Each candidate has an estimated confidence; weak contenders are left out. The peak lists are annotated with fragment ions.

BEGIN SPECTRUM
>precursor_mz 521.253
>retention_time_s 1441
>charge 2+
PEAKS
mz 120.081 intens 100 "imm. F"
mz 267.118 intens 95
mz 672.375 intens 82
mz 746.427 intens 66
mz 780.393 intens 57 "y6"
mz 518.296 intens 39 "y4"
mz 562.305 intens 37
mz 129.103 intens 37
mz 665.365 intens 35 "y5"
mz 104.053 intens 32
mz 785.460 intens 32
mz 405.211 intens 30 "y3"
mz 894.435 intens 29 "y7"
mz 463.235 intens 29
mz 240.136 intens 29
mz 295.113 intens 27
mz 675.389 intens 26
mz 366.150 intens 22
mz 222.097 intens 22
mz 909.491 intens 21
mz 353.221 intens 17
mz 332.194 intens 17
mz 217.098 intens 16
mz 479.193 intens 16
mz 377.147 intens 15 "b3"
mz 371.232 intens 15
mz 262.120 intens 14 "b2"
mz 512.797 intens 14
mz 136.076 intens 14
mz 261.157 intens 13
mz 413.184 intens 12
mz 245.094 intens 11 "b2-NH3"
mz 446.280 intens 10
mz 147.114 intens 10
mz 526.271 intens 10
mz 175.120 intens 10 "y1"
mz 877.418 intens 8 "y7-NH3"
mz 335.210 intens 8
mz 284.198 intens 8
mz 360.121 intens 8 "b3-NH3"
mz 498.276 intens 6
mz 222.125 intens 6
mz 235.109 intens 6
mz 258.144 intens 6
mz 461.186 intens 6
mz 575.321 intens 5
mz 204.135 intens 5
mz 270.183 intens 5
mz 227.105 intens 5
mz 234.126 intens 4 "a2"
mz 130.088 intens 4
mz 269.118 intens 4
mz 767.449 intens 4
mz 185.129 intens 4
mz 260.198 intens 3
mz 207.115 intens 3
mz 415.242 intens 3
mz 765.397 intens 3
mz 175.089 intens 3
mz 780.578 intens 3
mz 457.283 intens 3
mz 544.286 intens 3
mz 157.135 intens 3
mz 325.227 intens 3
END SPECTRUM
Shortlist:
1) FNDFITER - 90%
Mods: none
Elemental formula: C47H68N12O15
Calculated monoisotopic mass: 1040.4927 Da
Matched intensity: 30%
Bonds covered: 6 of 7
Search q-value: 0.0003
Observed mass: 1040.491 Da
Probably mixed in: MYAIVMAGGK/2 at m/z 520.77, with y1 147.114, y2 204.135, y3 261.157, b2 295.113, y4 332.194, b3 366.150, y5 463.235, y6 562.305, y7 675.389, y8 746.427, y9 909.491

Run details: The sample: material: cells; genotype: wild type; treatment: electron donor: ethanol; dose: 20 mM; medium: sulfate basal medium with cobalt and vitamin B12; time: mid-exponential phase. Peptides were produced with trypsin as the protease. Recorded with HCD fragmentation (instrument: Orbitrap Exploris 480).